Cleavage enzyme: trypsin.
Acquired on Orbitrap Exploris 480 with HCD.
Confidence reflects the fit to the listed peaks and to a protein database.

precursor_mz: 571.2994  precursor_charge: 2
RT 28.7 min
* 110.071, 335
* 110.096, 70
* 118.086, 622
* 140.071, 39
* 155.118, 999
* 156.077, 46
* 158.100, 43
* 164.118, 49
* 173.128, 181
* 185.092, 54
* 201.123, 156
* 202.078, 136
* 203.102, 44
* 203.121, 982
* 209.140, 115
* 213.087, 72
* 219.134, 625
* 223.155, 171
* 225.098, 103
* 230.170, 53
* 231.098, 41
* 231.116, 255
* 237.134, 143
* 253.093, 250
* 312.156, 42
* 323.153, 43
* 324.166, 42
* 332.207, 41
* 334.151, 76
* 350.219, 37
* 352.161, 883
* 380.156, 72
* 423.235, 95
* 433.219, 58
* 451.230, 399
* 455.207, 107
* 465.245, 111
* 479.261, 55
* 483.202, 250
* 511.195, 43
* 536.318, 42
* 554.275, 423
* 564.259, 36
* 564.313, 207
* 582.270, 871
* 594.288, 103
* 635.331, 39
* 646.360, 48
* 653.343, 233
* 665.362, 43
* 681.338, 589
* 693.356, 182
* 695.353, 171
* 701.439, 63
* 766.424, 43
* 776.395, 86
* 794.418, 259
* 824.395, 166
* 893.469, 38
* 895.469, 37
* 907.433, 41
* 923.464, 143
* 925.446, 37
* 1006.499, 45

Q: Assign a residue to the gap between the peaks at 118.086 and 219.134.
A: Gap: 101.048 | Match: threonine (T) | Residue mass: 101.048

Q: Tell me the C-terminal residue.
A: V, that is, valine.

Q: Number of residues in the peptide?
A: Its length is 10 residues.

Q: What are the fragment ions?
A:
118.086,y1 +V
219.134,y2 +T
231.116,b2 +VM
582.270,b5 +VDH
681.338,b6 +V
794.418,b7 +L
923.464,b8 +E
201.123,y2-H2O
893.469,y8-H2O
564.259,b5-H2O
1006.499,b9-H2O
203.121,a2
554.275,a5
653.343,a6
766.424,a7
895.469,a8
203.102,int ET-CO
209.140,int HV-CO
213.087,int ET-H2O
225.098,int DH-CO
231.098,int ET
237.134,int HV
253.093,int DH
350.219,int HVL
352.161,int VDH
451.230,int VDHV
465.245,int DHVL
479.261,int HVLE
483.202,int MVDH
110.071,Imm-H

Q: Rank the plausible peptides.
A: {"VMVDHVLETV": "99%"}

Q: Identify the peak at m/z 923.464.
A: The m/z 923.464 peak is b8, meaning the first 8 residues (VMVDHVLE), charge 1+.

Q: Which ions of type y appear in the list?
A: y1 and y2.